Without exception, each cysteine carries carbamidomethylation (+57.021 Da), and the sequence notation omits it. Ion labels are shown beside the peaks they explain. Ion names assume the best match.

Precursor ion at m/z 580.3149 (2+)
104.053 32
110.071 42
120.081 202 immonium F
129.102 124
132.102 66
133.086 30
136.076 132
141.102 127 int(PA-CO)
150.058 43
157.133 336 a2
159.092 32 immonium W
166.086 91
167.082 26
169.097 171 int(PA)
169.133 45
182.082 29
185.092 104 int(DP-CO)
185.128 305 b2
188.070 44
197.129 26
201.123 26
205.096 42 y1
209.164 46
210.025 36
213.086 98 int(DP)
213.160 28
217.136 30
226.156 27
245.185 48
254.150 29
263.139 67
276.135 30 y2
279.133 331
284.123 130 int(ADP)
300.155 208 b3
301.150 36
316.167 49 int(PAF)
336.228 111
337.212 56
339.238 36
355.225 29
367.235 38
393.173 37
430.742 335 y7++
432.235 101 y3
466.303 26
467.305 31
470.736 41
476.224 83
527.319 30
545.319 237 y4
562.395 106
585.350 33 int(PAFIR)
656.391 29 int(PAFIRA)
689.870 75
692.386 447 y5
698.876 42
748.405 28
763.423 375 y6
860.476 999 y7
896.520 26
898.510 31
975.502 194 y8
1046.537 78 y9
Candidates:
* LADPAFIRAW	almost certain
PTMs: none | Formula: C56H82N14O13 | Precursor mass error: -2.9 ppm | Explained intensity: 67% | Bonds covered: 9 of 9 | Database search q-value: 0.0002 | Source protein: Branched-chain-amino-acid aminotransferase, mitochondrial (BCAT2, O15382) | Residues: 212-221 | Stretches of unproven order: none

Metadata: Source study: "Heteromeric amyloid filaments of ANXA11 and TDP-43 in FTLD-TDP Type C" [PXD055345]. Derived from Homo sapiens. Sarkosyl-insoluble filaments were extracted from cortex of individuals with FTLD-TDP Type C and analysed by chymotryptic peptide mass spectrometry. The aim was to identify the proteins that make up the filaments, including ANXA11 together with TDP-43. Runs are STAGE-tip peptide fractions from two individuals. Sample conditions: material: prefrontal cortex, sarkosyl-insoluble filament extract; clinical group: FTLD-TDP type C; extract: sarkosyl-insoluble, chymotrypsin digest; fraction: 1. For digestion, chymotrypsin was used. Instrument = Q Exactive Plus; fragmentation = HCD.